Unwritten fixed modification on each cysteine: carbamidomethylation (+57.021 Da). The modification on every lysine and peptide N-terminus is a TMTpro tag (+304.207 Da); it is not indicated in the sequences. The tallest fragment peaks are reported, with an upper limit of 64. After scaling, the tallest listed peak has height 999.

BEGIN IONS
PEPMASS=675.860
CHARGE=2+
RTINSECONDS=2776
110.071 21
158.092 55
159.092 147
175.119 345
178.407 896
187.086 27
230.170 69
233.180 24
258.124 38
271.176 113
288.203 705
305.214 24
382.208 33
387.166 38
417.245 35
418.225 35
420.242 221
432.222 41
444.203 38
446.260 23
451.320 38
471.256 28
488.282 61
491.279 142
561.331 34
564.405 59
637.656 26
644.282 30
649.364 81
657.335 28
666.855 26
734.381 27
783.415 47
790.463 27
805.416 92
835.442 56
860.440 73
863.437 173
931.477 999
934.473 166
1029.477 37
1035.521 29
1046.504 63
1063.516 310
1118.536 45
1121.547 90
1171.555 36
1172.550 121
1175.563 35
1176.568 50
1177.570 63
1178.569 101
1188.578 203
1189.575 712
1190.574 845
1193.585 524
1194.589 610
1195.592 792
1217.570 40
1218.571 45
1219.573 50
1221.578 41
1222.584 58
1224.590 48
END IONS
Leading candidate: DAWWAEIR 99%
Chemical formula: C57[13C]7H92N14[15N]2O16; Explained intensity: 39%; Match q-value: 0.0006; Protein match: C2 domain-containing protein 5 (C2CD5, Q86YS7); Location: 389-396; Taxon: Homo sapiens
Ion assignments:
m/z 158.092: y1-17
m/z 159.092: imm(W)
m/z 175.119: y1
m/z 271.176: y2-17
m/z 288.203: y2
m/z 305.214: tag ion
m/z 387.166: internal WAE
m/z 417.245: y3
m/z 420.242: b1
m/z 444.203: internal AWW
m/z 471.256: y4-17
m/z 488.282: y4
m/z 491.279: b2
m/z 649.364: a3
m/z 657.335: y5-17
m/z 666.855: precursor-18^2+
m/z 835.442: a4
m/z 860.440: y6
m/z 863.437: b4
m/z 931.477: y7
m/z 934.473: b5
m/z 1035.521: a6
m/z 1063.516: b6

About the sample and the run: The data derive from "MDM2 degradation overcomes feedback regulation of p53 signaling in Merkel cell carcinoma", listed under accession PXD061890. Species of origin: Homo sapiens. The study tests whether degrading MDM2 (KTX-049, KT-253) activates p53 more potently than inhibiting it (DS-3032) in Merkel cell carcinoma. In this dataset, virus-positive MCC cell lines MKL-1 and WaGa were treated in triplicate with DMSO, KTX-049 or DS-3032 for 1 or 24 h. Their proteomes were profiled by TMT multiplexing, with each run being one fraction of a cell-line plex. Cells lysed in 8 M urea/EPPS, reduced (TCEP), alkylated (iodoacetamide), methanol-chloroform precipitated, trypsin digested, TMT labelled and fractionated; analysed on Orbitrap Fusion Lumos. The proteins underwent trypsin digestion. Measured on Orbitrap Fusion Lumos (HCD).